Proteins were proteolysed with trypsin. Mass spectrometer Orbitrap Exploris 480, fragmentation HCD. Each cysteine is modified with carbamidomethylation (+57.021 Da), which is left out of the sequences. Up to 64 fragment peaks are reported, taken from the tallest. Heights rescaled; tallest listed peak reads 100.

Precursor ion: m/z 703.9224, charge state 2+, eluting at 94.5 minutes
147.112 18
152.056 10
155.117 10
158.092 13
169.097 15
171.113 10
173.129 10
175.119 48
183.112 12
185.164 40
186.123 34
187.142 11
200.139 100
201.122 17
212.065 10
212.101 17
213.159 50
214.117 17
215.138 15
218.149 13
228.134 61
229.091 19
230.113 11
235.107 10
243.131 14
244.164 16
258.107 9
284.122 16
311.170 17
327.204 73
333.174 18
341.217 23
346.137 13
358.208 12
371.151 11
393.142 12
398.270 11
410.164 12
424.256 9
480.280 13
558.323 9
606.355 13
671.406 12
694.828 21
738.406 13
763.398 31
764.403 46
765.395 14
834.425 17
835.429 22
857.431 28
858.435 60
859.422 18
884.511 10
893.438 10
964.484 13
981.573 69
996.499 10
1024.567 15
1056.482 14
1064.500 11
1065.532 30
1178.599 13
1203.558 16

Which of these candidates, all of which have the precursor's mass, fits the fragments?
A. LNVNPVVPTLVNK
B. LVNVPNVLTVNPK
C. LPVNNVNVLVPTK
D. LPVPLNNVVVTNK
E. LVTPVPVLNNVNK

Which one? B, LVNVPNVLTVNPK.

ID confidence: secure
Assigned peaks: 147.112 is y1 +K, 244.164 is y2 +P, 358.208 is y3 +N, 558.323 is y5 +TV, 671.406 is y6 +L, 884.511 is y8 +NV, 981.573 is y9 +P, 213.159 is b2 +LV, 327.204 is b3 +N, 185.164 is a2, 311.170 is NVP internal, 424.256 is PNVL internal